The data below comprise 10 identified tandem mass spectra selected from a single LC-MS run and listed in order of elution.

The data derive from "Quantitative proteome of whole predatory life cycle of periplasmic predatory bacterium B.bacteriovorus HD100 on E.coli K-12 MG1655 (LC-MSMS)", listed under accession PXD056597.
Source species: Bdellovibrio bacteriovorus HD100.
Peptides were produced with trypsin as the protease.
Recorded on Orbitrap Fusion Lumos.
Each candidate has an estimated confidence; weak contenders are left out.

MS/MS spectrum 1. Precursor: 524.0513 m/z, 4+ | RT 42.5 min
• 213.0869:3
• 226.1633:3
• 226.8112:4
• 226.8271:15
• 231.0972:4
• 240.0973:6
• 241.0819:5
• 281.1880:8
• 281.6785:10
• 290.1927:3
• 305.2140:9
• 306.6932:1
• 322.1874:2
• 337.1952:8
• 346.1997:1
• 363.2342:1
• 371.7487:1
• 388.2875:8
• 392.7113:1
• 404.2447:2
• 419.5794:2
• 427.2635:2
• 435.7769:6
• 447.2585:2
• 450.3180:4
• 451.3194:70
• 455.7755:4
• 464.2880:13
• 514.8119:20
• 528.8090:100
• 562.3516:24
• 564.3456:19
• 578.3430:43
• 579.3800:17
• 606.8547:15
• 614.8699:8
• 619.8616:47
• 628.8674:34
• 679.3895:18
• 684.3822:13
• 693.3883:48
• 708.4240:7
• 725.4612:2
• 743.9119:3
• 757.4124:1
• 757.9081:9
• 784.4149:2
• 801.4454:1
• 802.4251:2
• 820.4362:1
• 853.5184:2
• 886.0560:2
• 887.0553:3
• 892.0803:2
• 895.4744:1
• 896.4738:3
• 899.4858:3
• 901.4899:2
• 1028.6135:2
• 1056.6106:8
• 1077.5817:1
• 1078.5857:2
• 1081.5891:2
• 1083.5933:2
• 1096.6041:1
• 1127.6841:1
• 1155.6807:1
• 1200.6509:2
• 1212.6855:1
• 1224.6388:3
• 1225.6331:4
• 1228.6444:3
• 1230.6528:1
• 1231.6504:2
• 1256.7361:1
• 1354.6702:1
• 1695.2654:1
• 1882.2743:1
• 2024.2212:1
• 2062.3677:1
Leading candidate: [+304.2071]-ARPIQGEVTEEQK[+304.2071] (confidence 99%)
PTMs: a TMTpro tag on the N-terminus and a TMTpro tag on K13 | Bonds covered: 9 of 12 | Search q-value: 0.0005 | Protein: ATP-dependent RNA helicase (rhlB, Q6MHS8)
Explained peaks: 528.8090 -> b7(2+), 451.3194 -> y1, 693.3883 -> b10(2+), 619.8616 -> b9-18(2+), 578.3430 -> b8(2+), 628.8674 -> b9(2+), 562.3516 -> y2-17, 579.3800 -> y2, 684.3822 -> b10-18(2+), 464.2880 -> b6(2+), 281.6785 -> y2-17(2+), 757.9081 -> b11(2+), 305.2140 -> tag ion, 1056.6106 -> b7, 708.4240 -> y3, 435.7769 -> b5(2+), 231.0972 -> internal-TE, 455.7755 -> b6-17(2+), 226.1633 -> y1(2+), 213.0869 -> internal-TE-18, 290.1927 -> y2(2+), 1028.6135 -> a7, 725.4612 -> b4-17, 427.2635 -> b5-17(2+), 853.5184 -> b5-17, 1155.6807 -> b8, 371.7487 -> b4(2+), 1127.6841 -> a8, 820.4362 -> y4-17, 346.1997 -> y3-17(2+), 1256.7361 -> b9, 306.6932 -> b3-17(2+), 363.2342 -> b4-17(2+)

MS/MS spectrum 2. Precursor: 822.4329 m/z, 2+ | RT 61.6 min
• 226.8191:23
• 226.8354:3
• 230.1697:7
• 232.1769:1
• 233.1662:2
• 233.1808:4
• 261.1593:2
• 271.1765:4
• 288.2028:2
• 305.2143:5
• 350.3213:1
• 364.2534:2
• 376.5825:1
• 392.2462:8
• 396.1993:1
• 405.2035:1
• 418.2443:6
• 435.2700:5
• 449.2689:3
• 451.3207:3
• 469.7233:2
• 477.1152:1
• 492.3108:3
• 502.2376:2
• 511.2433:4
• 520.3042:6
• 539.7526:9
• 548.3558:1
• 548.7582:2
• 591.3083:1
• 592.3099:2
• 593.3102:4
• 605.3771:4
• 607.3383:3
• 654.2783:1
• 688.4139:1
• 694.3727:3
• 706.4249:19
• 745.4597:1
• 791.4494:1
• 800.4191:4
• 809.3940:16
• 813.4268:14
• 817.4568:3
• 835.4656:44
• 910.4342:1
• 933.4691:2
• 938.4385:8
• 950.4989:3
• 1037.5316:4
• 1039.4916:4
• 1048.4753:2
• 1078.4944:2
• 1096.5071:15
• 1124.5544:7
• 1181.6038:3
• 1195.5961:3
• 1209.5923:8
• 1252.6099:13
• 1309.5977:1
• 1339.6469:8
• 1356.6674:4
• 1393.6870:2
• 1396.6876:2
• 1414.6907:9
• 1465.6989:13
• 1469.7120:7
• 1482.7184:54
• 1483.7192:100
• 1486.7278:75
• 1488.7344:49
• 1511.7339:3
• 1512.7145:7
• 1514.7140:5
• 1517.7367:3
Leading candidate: [+304.2071]-SGASSDETGIFLR (confidence 99%)
PTMs: a TMTpro tag on the N-terminus | Bonds covered: 11 of 12 | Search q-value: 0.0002 | Protein: Type III pantothenate kinase (coaX, Q6MHI0)
Explained peaks: 835.4656 -> y7, 706.4249 -> y6, 809.3940 -> b6, 1096.5071 -> b9, 813.4268 -> parent-18(2+), 1252.6099 -> y12, 392.2462 -> b1, 938.4385 -> b7, 1209.5923 -> b10, 1124.5544 -> y10, 520.3042 -> b3, 305.2143 -> tag ion, 435.2700 -> y3, 271.1765 -> y2-17, 1037.5316 -> y9, 1356.6674 -> b11, 605.3771 -> y5, 1039.4916 -> b8, 1195.5961 -> y11, 694.3727 -> b5, 1181.6038 -> a10, 492.3108 -> a3, 607.3383 -> b4, 950.4989 -> y8, 817.4568 -> y7-18, 449.2689 -> b2, 288.2028 -> y2, 933.4691 -> y8-17, 1078.4944 -> b9-18, 364.2534 -> a1, 688.4139 -> y6-18, 548.3558 -> y4

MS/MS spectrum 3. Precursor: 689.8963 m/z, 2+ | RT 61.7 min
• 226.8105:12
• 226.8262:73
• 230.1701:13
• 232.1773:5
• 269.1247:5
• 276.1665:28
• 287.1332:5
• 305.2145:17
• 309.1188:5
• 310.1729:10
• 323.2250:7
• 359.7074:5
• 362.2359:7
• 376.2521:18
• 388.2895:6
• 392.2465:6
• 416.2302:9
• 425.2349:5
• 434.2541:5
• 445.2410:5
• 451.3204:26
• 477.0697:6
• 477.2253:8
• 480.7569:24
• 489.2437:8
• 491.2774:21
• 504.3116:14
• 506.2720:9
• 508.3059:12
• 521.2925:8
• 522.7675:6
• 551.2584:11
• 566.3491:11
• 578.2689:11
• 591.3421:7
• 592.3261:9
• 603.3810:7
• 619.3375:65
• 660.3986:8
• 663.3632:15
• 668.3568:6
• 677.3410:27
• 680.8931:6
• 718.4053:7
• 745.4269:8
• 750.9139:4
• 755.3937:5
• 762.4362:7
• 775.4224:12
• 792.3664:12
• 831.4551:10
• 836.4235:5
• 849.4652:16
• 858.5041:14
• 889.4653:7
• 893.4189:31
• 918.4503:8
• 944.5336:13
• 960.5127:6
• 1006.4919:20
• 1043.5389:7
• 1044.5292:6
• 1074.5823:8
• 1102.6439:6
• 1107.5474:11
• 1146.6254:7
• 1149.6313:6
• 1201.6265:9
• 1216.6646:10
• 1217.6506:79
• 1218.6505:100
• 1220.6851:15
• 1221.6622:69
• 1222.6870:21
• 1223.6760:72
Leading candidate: [+304.2071]-SEAAVSILER (confidence 90%)
PTMs: a TMTpro tag on the N-terminus | Bonds covered: 6 of 9 | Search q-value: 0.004
Explained peaks: 305.2145 -> tag ion, 849.4652 -> b6, 663.3632 -> b4, 858.5041 -> y8, 944.5336 -> b7-18, 831.4551 -> b6-18, 592.3261 -> b3, 521.2925 -> b2, 762.4362 -> b5, 392.2465 -> b1, 680.8931 -> parent-18(2+), 287.1332 -> y2-17

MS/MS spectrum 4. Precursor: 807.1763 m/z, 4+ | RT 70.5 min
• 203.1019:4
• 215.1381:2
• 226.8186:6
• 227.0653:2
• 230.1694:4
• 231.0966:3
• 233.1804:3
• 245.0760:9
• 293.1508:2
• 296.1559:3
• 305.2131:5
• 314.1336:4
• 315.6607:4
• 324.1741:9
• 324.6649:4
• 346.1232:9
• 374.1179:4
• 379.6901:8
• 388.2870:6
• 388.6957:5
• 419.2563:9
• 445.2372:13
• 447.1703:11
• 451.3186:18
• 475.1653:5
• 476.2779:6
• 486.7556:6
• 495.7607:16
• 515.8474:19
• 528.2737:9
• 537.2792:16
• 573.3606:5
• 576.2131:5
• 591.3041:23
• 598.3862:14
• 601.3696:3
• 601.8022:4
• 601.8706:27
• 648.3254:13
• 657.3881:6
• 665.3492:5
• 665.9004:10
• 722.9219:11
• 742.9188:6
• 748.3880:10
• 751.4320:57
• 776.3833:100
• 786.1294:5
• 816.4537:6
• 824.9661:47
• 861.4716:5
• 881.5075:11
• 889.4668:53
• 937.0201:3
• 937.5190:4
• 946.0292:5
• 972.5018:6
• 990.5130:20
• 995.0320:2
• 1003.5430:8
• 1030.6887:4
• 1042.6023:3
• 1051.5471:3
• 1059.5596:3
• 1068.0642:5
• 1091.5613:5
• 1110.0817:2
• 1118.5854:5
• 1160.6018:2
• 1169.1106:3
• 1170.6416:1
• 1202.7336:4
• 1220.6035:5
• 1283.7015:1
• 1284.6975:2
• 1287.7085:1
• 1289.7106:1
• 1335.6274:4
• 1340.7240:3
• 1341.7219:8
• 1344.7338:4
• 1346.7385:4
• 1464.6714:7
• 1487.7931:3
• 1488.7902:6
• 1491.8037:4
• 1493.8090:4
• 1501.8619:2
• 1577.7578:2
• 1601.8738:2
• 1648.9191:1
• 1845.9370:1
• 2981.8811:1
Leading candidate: [+304.2071]-NGDGQITTEDELFGNQGDK[+304.2071]FK[+304.2071] (confidence 99%)
PTMs: a TMTpro tag on the N-terminus, a TMTpro tag on K19 and a TMTpro tag on K21 | Bonds covered: 20 of 20 | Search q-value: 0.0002 | Protein: EF-hand domain-containing protein (Bd2723, Q6MJP7)
Explained peaks: 776.3833 -> b5, 751.4320 -> y8(2+), 889.4668 -> b6, 824.9661 -> y9(2+), 601.8706 -> y5(2+), 591.3041 -> b3, 990.5130 -> b7, 515.8474 -> y3(2+), 451.3186 -> y1, 598.3862 -> y2, 648.3254 -> b4, 881.5075 -> y10(2+), 722.9219 -> y7(2+), 447.1703 -> internal-TTED, 748.3880 -> a5, 665.9004 -> y6(2+), 346.1232 -> internal-TED, 419.2563 -> b1, 245.0760 -> internal-ED, 1003.5430 -> y12(2+), 1464.6714 -> b11, 742.9188 -> y8-17(2+), 657.3881 -> y6-17(2+), 816.4537 -> y9-17(2+), 972.5018 -> b7-18, 476.2779 -> b2, 861.4716 -> a6, 946.0292 -> y11(2+), 475.1653 -> internal-TEDE, 1091.5613 -> b8, 1118.5854 -> y14(2+), 573.3606 -> y4(2+), 305.2131 -> tag ion, 1068.0642 -> y13(2+), 1220.6035 -> b9, 203.1019 -> internal-TT, 374.1179 -> internal-EDE, 937.5190 -> y11-17(2+), 1202.7336 -> y5, 1335.6274 -> b10, 1030.6887 -> y3, 1169.1106 -> y15(2+), 231.0966 -> internal-TE, 1059.5596 -> y13-17(2+), 937.0201 -> y11-18(2+), 227.0653 -> internal-ED-18, 1160.6018 -> y15-17(2+), 995.0320 -> y12-17(2+), 1501.8619 -> y8, 215.1381 -> internal-IT, 1577.7578 -> b12, 1110.0817 -> y14-17(2+), 1648.9191 -> y9

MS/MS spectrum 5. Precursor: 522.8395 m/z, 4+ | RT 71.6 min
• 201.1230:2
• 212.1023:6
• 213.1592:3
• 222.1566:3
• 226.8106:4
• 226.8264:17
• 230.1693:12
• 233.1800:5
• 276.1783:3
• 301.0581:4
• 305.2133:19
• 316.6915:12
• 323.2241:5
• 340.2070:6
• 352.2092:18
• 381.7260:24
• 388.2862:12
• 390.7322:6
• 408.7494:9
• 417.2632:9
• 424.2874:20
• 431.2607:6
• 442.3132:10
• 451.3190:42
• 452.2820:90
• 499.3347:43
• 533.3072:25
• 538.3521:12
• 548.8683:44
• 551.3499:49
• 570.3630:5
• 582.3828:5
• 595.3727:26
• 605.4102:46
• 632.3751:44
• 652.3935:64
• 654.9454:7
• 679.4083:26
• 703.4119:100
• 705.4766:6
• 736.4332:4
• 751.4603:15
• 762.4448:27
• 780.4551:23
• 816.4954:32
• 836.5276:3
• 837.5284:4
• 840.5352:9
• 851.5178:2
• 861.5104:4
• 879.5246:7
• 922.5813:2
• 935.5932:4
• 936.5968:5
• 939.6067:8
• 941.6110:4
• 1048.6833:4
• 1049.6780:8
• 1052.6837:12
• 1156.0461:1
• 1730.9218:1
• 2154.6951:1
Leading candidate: [+304.2071]-FVQTVLVNK[+304.2071]K[+304.2071] (confidence 99%)
PTMs: a TMTpro tag on the N-terminus, a TMTpro tag on K9 and a TMTpro tag on K10 | Bonds covered: 9 of 9 | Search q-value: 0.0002 | Protein: Uncharacterized protein (Bd1906, Q6MLU8)
Explained peaks: 452.2820 -> b1, 551.3499 -> b2, 605.4102 -> y5(2+), 548.8683 -> y4(2+), 499.3347 -> y3(2+), 451.3190 -> y1, 762.4448 -> b4-18, 679.4083 -> b3, 780.4551 -> b4, 424.2874 -> a1, 305.2133 -> tag ion, 442.3132 -> y2(2+), 879.5246 -> b5, 654.9454 -> y6(2+), 861.5104 -> b5-18, 213.1592 -> internal-VL, 201.1230 -> internal-TV

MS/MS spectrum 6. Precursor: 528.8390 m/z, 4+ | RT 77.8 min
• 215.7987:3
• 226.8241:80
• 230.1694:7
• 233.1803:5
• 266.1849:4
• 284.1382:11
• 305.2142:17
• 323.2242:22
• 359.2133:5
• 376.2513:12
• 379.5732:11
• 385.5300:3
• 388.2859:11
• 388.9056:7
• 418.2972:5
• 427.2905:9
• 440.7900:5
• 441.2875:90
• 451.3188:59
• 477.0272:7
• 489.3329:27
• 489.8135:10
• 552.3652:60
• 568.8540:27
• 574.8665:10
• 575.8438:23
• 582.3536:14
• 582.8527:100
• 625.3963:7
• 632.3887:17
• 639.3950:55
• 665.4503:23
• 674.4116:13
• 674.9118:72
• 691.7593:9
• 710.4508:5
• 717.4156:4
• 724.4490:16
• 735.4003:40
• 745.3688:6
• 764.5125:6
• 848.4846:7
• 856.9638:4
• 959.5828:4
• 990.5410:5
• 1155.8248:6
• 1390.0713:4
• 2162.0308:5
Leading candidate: [+304.2071]-SGK[+304.2071]PWIAVITK[+304.2071] (confidence 99%)
PTMs: a TMTpro tag on the N-terminus, a TMTpro tag on K3 and a TMTpro tag on K11 | Bonds covered: 8 of 10 | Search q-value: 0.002 | Protein: GTPase Era (era, Q6MLR4)
Explained peaks: 582.8527 -> b5(2+), 441.2875 -> b3(2+), 674.9118 -> b7(2+), 552.3652 -> y2, 451.3188 -> y1, 639.3950 -> b6(2+), 665.4503 -> y3, 305.2142 -> tag ion, 724.4490 -> b8(2+), 284.1382 -> internal-PW, 489.8135 -> b4(2+), 764.5125 -> y4

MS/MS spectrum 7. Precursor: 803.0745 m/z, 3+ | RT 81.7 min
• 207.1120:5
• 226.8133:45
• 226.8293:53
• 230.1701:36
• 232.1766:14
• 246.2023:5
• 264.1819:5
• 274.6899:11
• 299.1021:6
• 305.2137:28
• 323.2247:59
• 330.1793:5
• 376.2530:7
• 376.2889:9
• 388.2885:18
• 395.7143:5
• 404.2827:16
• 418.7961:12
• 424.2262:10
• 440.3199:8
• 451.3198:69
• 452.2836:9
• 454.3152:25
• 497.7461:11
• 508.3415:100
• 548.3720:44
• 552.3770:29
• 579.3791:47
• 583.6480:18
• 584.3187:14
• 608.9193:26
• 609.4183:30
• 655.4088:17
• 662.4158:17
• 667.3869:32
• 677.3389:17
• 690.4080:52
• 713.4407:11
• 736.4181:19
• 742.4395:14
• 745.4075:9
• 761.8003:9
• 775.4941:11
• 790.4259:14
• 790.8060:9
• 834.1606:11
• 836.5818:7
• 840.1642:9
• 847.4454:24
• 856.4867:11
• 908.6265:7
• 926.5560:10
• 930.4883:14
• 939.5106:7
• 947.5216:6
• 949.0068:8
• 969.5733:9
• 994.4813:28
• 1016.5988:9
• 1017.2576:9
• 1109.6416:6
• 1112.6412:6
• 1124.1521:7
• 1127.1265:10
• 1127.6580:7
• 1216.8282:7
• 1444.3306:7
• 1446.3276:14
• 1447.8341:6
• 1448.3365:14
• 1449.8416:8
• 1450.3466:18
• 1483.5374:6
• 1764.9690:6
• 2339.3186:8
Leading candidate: [+304.2071]-ENELGM[+15.9949]WEELNSFGK[+304.2071] (confidence 99%)
PTMs: a TMTpro tag on the N-terminus, oxidation on M6 and a TMTpro tag on K15 | Bonds covered: 10 of 14 | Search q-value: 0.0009 | Protein: Uncharacterized protein (Bd2672, Q6MJU6)
Explained peaks: 508.3415 -> y2, 451.3198 -> y1, 305.2137 -> tag ion, 994.4813 -> b6, 847.4454 -> b5, 677.3389 -> b3, 655.4088 -> y3, 930.4883 -> b6-64, 742.4395 -> y4, 790.4259 -> b4, 856.4867 -> y5, 969.5733 -> y6

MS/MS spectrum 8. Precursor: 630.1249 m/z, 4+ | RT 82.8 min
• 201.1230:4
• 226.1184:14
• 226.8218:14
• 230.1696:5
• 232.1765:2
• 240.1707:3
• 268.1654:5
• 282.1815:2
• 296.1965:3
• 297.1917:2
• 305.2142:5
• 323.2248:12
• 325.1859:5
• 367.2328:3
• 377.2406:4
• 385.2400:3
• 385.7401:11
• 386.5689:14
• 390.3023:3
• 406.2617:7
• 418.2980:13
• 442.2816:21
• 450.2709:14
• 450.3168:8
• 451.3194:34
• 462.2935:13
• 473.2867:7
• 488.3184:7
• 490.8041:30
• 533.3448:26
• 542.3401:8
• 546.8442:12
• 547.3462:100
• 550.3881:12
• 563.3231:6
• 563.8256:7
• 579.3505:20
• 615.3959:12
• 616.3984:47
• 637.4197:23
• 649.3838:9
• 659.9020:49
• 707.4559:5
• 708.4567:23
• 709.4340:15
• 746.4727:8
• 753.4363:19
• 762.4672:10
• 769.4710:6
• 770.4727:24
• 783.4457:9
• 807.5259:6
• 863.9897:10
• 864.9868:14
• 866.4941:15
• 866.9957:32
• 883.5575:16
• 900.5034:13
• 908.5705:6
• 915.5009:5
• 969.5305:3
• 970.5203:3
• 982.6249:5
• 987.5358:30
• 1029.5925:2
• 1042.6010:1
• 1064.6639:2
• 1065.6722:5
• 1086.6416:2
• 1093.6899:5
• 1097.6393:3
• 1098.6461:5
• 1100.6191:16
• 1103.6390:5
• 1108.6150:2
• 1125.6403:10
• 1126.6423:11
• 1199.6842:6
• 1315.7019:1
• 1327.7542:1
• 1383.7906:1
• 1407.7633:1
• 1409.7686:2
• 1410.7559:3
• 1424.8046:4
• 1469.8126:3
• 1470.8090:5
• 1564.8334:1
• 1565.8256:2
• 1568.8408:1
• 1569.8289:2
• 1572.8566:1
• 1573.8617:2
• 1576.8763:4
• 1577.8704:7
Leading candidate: [+304.2071]-K[+304.2071]DAGIPQVLSFGAHSLLR (confidence 99%)
PTMs: a TMTpro tag on the N-terminus and a TMTpro tag on K1 | Bonds covered: 10 of 17 | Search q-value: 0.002 | Protein: Outer membrane protein beta-barrel domain-containing protein (Bd3340, Q6MI35)
Explained peaks: 547.3462 -> b5(2+), 659.9020 -> b7(2+), 490.8041 -> b4(2+), 987.5358 -> y9, 753.4363 -> y7, 1100.6191 -> y10, 709.4340 -> b8(2+), 900.5034 -> y8, 462.2935 -> b3(2+), 1577.8704 -> y15-17, 488.3184 -> y4, 1199.6842 -> y11, 305.2142 -> tag ion, 1093.6899 -> b5, 325.1859 -> internal-PQV, 268.1654 -> internal-GIP, 1424.8046 -> y13, 969.5305 -> y9-18, 1327.7542 -> y12, 1407.7633 -> y13-17
Looks chimeric with: [+304.2071]-TPLPGLVTVASVK[+304.2071], charge 3, m/z 630.74; its peaks: 451.3194 -> y1, 550.3881 -> y2, 616.3984 -> b3, 637.4197 -> y3, 708.4567 -> y4, 770.4727 -> b5, 807.5259 -> y5, 883.5575 -> b6, 908.5705 -> y6, 982.6249 -> b7

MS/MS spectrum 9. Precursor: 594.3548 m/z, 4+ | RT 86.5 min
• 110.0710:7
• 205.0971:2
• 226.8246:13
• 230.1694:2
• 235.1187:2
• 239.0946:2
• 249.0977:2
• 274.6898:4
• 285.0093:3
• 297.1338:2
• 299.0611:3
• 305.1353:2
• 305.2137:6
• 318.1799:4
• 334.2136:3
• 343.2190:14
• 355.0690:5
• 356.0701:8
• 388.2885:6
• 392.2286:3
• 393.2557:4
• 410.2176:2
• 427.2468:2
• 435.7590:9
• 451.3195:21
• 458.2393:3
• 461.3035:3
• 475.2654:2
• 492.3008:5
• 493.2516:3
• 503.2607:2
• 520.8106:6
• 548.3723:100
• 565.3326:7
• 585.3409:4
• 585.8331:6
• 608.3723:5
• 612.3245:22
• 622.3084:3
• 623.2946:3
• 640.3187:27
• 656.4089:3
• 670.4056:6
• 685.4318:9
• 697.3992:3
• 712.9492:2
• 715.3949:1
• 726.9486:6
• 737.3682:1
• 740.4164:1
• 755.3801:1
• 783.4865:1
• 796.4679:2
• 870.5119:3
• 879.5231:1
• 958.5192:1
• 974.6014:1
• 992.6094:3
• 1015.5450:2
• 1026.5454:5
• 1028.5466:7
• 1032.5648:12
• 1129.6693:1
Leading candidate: [+304.2071]-VGFIGTLHPLLLEDNK[+304.2071] (confidence 99%)
PTMs: a TMTpro tag on the N-terminus and a TMTpro tag on K16 | Bonds covered: 9 of 15 | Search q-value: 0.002 | Protein: Phenylalanine--tRNA ligase beta subunit (pheT, Q6MMJ1)
Explained peaks: 451.3195 -> y1, 565.3326 -> b8(2+), 110.0710 -> Imm-H, 726.9486 -> b11(2+), 670.4056 -> b10(2+), 305.2137 -> tag ion, 608.3723 -> b3, 461.3035 -> b2, 992.6094 -> b7, 783.4865 -> b12(2+), 879.5231 -> b6, 974.6014 -> b7-18, 1129.6693 -> b8

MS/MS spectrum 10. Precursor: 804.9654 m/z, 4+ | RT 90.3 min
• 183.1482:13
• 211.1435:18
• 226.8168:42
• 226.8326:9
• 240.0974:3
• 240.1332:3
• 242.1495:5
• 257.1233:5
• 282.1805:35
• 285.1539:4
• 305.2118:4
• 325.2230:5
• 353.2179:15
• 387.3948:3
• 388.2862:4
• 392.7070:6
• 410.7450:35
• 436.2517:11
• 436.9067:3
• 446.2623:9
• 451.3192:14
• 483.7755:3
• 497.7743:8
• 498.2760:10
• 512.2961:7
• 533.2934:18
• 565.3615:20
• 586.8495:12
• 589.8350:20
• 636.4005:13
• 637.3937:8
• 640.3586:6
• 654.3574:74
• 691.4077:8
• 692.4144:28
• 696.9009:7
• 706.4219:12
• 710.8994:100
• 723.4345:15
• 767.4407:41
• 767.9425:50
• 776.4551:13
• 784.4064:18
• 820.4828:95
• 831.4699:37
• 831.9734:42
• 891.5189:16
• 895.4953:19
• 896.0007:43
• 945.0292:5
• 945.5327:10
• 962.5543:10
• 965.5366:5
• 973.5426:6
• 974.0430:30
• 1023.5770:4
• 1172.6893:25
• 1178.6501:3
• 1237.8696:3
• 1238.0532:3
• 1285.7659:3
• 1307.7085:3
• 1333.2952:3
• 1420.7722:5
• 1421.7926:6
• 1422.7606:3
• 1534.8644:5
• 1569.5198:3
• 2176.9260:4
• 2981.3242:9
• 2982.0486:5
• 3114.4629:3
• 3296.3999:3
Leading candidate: [+304.2071]-MPNHPLALELLQQVGVPLAAPSANK[+304.2071] (confidence 99%)
PTMs: a TMTpro tag on the N-terminus and a TMTpro tag on K25 | Bonds covered: 20 of 24 | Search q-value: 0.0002 | Protein: Threonylcarbamoyl-AMP synthase (Bd0344, Q6MQW0)
Explained peaks: 710.8994 -> b10(2+), 820.4828 -> y5, 654.3574 -> b9(2+), 767.9425 -> b11(2+) 13C, 831.9734 -> b12(2+) 13C, 767.4407 -> b11(2+), 831.4699 -> b12(2+), 282.1805 -> internal-PLA, 410.7450 -> y5(2+), 1172.6893 -> y9, 589.8350 -> b8(2+), 565.3615 -> y2, 895.4953 -> b13(2+), 784.4064 -> b4, 211.1435 -> internal-PL, 533.2934 -> b7(2+), 891.5189 -> y6, 353.2179 -> y4-18(2+), 723.4345 -> y4, 451.3192 -> y1, 183.1482 -> internal-PL-28, 636.4005 -> y3, 586.8495 -> y9(2+), 436.2517 -> b1, 945.5327 -> y7-17, 498.2760 -> b6(2+) 13C, 962.5543 -> y7, 446.2623 -> y6(2+), 497.7743 -> b6(2+), 637.3937 -> internal-PLALEL, 973.5426 -> b15(2+), 392.7070 -> b4(2+), 242.1495 -> internal-LQ, 945.0292 -> b14(2+), 257.1233 -> internal-QQ, 305.2118 -> tag ion, 285.1539 -> internal-QVG, 1307.7085 -> b9, 240.1332 -> internal-AAP